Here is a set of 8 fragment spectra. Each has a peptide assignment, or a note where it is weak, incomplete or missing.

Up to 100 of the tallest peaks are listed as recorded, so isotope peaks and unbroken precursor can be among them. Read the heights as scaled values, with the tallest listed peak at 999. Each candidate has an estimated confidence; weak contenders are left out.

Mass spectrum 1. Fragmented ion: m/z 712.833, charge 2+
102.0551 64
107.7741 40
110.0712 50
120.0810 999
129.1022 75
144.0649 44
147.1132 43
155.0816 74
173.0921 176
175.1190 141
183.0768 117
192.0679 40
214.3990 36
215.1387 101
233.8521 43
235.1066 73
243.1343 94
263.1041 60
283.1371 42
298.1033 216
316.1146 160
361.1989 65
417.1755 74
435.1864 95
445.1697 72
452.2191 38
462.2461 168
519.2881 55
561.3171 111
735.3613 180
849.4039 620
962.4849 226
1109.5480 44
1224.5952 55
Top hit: EADFINC[+71.0371]VTWR
Confidence: probable, 90%
Fragment assignments: a1 (102.0551); imm F (120.0810); a2 (173.0921); y1 (175.1190); b2-H2O (183.0768); internal DF-CO (235.1066); internal DF (263.1041); b3-H2O (298.1033); b3 (316.1146); y2 (361.1989); b4-H2O (445.1697); y3 (462.2461); y4 (561.3171); y5 (735.3613); y6 (849.4039); y7 (962.4849); y8 (1109.5480)

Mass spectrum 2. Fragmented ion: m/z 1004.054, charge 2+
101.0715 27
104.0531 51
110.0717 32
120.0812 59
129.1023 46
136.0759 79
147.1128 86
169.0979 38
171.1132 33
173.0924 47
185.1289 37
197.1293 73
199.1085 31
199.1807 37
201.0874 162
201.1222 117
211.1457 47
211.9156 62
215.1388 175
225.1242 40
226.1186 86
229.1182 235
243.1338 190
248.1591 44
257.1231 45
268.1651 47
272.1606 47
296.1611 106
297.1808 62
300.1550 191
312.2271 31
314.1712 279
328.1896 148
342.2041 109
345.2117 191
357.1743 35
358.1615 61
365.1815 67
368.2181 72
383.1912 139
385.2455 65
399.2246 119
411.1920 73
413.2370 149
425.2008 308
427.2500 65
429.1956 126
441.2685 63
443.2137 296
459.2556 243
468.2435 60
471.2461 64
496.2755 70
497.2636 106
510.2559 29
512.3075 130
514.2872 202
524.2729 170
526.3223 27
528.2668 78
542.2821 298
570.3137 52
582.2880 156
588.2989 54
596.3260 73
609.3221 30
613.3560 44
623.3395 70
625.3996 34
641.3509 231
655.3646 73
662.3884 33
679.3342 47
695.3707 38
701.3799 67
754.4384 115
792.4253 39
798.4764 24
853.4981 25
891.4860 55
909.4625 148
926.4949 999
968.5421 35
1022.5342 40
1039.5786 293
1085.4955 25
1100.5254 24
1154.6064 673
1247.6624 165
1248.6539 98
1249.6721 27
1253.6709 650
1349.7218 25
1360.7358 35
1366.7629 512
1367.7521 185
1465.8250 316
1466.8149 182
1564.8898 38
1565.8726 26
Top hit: IEAVSLSELLQSVIQSYK
Confidence: probable, 90%
Backbone bonds with an ion: 5 of 17 | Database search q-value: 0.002
Fragment assignments: imm Q (101.0715); y1-H2O (129.1023); imm Y (136.0759); y1 (147.1128); a2 (215.1388); b2-H2O (225.1242); b2 (243.1338); b3-H2O (296.1611); b3 (314.1712); a4 (385.2455); b4 (413.2370); b6 (613.3560); b12-NH3 (1253.6709); b14-NH3 (1465.8250)

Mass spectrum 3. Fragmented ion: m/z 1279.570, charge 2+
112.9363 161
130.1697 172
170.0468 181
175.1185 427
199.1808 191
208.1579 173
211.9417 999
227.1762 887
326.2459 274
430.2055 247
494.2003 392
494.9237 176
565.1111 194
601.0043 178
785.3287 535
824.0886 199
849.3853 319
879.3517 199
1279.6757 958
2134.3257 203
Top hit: ILVMNEDGTMNENALQYQGM(+15.99)DR
Confidence: possible, 60%
Fragment assignments: y1 (175.1185); a2 (199.1808); b2 (227.1762); b3 (326.2459); y4-CH4SO (430.2055); y4 (494.2003); y6 (785.3287); y7-CH4SO (849.3853)

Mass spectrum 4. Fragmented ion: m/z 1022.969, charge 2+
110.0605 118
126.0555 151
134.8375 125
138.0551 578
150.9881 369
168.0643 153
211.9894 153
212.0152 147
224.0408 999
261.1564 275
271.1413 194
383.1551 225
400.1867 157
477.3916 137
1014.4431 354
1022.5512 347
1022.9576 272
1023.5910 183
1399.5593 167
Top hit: QAAEVC[+71.0371]GGGGGGRPDMAQAGGK
Confidence: possible, 60%
Fragment assignments: y3 (261.1564); b3 (271.1413); b4-NH3 (383.1551); b4 (400.1867); precursor-NH3²⁺ (1014.4431)

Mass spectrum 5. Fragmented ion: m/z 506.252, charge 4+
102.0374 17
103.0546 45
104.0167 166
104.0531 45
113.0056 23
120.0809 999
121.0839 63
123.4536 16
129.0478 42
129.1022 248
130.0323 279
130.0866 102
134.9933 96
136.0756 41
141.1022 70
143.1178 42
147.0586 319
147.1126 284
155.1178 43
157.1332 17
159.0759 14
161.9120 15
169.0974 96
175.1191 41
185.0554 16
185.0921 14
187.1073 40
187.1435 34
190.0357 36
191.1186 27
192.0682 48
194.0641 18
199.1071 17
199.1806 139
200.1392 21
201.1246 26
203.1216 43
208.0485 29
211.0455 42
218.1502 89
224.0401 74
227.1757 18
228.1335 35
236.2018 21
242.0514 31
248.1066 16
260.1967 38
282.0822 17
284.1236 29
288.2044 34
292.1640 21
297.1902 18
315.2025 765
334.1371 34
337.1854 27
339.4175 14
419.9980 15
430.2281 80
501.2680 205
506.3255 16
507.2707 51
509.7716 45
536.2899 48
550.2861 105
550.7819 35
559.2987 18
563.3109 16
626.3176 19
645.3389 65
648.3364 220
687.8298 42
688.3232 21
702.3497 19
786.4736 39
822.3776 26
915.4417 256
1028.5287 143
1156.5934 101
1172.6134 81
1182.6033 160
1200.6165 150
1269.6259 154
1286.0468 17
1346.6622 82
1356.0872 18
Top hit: FADRRPGDIATC[+71.0371]FADPAK
Confidence: probable, 90%
Fragment assignments: imm F (120.0809); imm F isotope (121.0839); y1-H2O (129.1022); y1-NH3 (130.0866); internal PA-CO (141.1022); y1 (147.1126); internal PA (169.0974); a2 (191.1186); y2-H2O (200.1392); y2-NH3 (201.1246); y2 (218.1502); internal ADP (284.1236); y3-H2O (297.1902); y3 (315.2025); b3 (334.1371); y4 (430.2281); y5 (501.2680); b10²⁺ (550.2861); y6 (648.3364); b12²⁺ (687.8298); y7 (822.3776); b8 (915.4417); b9 (1028.5287); a11 (1172.6134); b11-H2O (1182.6033); b11 (1200.6165)

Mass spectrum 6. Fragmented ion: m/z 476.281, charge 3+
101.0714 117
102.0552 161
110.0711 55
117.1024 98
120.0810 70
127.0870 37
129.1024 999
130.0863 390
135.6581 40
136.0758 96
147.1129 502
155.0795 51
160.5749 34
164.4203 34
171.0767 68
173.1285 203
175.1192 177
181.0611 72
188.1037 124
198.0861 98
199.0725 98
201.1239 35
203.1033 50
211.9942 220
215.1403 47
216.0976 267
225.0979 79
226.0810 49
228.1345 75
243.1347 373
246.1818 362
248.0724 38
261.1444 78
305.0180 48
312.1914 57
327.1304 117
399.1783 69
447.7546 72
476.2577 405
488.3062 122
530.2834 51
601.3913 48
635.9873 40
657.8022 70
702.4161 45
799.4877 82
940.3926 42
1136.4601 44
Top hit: QNEKKPTLIEVK
Confidence: probable, 90%
Backbone bonds with an ion: 5 of 11 | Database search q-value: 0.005
Fragment assignments: a1 (101.0714); imm E (102.0552); y1-H2O (129.1024); y1-NH3 (130.0863); y1 (147.1129); b2-H2O (225.0979); b2-NH3 (226.0810); y2 (246.1818); internal PTL (312.1914); y4 (488.3062); y5 (601.3913); y7 (799.4877)

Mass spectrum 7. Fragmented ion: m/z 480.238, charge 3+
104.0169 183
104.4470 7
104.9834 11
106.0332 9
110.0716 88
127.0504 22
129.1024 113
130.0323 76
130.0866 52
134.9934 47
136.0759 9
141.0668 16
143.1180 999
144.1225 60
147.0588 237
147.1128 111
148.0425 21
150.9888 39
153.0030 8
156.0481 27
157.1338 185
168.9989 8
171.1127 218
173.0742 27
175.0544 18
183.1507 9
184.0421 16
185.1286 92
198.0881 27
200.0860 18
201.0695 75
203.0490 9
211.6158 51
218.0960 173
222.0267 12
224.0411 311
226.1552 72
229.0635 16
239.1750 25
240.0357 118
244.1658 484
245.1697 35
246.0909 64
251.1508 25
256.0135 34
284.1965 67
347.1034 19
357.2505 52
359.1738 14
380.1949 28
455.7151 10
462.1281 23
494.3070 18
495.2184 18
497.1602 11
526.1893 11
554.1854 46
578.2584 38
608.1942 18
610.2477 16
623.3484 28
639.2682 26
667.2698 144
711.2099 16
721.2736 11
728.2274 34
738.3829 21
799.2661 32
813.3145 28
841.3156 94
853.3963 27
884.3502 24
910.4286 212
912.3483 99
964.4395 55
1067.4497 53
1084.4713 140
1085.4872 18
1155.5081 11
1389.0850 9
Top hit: GIIAC[+71.0371]GDDEHLPK
Confidence: probable, 90%
Fragment assignments: imm H (110.0716); y1-H2O (129.1024); y1-NH3 (130.0866); a2 (143.1180); a2 isotope (144.1225); y1 (147.1128); internal IA-CO (157.1338); b2 (171.1127); internal IA (185.1286); internal AC[+71.0371]-CO (218.0960); y2-H2O (226.1552); y2 (244.1658); y2 isotope (245.1697); internal AC[+71.0371] (246.0909); internal HL (251.1508); b3 (284.1965); internal C[+71.0371]GD (347.1034); y3 (357.2505); internal IAC[+71.0371] (359.1738); internal EHL (380.1949); y8²⁺ (455.7151); internal C[+71.0371]GDD (462.1281); y4 (494.3070); internal DEHL (495.2184); internal DDEH (497.1602); y10²⁺ (578.2584); y5 (623.3484); y6 (738.3829); y7 (853.3963); y8 (910.4286); y9-NH3 (1067.4497); y9 (1084.4713); y10 (1155.5081)

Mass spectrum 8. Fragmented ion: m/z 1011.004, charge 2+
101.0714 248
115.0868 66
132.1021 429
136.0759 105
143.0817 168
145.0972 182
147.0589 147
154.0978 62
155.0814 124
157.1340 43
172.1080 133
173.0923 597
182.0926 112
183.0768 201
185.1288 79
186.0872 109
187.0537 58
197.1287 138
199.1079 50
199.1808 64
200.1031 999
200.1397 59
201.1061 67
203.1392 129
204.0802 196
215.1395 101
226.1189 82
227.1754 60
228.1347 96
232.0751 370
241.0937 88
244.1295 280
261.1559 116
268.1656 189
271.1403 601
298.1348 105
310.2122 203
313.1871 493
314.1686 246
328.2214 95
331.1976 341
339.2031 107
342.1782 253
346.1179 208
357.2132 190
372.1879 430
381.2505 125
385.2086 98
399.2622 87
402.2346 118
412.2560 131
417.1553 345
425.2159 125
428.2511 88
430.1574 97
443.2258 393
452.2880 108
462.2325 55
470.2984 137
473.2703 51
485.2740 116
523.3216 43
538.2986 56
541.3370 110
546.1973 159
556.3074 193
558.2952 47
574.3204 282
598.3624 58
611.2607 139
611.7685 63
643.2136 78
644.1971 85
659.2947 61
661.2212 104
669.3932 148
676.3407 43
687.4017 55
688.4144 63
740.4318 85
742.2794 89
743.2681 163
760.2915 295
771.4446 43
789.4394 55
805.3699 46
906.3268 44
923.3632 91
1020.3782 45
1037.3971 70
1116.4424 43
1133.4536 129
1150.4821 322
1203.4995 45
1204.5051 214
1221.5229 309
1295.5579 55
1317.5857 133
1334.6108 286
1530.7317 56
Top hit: GC[+71.0371]NAEDVYNLALITAAQAL
Confidence: probable, 90%
Fragment assignments: imm Q (101.0714); y1 (132.1021); imm Y (136.0759); y2-H2O (185.1288); y2 (203.1392); a2 (204.0802); internal TAA-H2O (226.1189); b2 (232.0751); internal TAA (244.1295); internal AAQ (271.1403); internal LIT-H2O (310.2122); y3-H2O (313.1871); y3-NH3 (314.1686); internal LIT (328.2214); y3 (331.1976); internal AAQA (342.1782); b3 (346.1179); internal ITAA (357.2132); internal TAAQ (372.1879); y4-NH3 (385.2086); internal ALIT (399.2622); y4 (402.2346); internal NLAL (412.2560); b4 (417.1553); internal NAED (430.1574); internal YNLA (462.2325); y5 (473.2703); b5 (546.1973); y6-H2O (556.3074); y6 (574.3204); b6-H2O (643.2136); b6-NH3 (644.1971); b6 (661.2212); y7-H2O (669.3932); y7 (687.4017); b7-H2O (742.2794); b7-NH3 (743.2681); b7 (760.2915); b8-NH3 (906.3268); b8 (923.3632); b9-NH3 (1020.3782); b9 (1037.3971); b10-NH3 (1133.4536); b10 (1150.4821); b11-H2O (1203.4995); b11-NH3 (1204.5051); b11 (1221.5229); b12-NH3 (1317.5857); b12 (1334.6108); b14-H2O (1530.7317)

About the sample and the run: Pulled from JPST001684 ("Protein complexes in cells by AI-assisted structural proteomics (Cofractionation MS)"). The sample is from Bacillus subtilis subsp. subtilis str. 168. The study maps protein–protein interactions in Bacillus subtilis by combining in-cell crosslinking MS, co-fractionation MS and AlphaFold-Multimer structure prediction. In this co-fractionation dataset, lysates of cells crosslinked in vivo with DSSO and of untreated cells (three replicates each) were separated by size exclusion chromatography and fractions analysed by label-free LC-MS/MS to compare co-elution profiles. Digest: trypsin. Instrument | Q Exactive.